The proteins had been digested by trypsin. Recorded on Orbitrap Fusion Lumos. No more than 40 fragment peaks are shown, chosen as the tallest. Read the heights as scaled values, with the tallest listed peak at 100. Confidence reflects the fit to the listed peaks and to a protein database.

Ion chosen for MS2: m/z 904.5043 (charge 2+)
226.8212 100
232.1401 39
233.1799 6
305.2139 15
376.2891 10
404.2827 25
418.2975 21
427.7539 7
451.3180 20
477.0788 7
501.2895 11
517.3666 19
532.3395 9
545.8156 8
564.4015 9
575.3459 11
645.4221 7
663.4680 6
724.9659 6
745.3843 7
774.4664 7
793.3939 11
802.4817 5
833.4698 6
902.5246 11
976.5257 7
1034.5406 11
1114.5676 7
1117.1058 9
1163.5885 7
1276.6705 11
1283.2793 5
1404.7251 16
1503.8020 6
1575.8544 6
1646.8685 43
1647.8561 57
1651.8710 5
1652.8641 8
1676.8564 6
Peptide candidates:
1) [TMTpro]-VQIEQLSPTFWR 0.99
PTMs: a TMTpro tag on the N-terminus | Molecular formula: C78[13C]7H131N19[15N]2O22 | Calculated monoisotopic mass: 1806.9953 Da | Matched intensity: 24% | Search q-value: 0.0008 | Measured neutral mass: 1806.994 Da | Stretches of unproven order: S7-R12
Assignments:
ion	m/z
tag ion	305.2139
a1	376.2891
b1	404.2827
b2	532.3395
b3	645.4221
b4	774.4664
y6	793.3939
b5	902.5246
y8	1034.5406
y9	1163.5885
y10	1276.6705
y11	1404.7251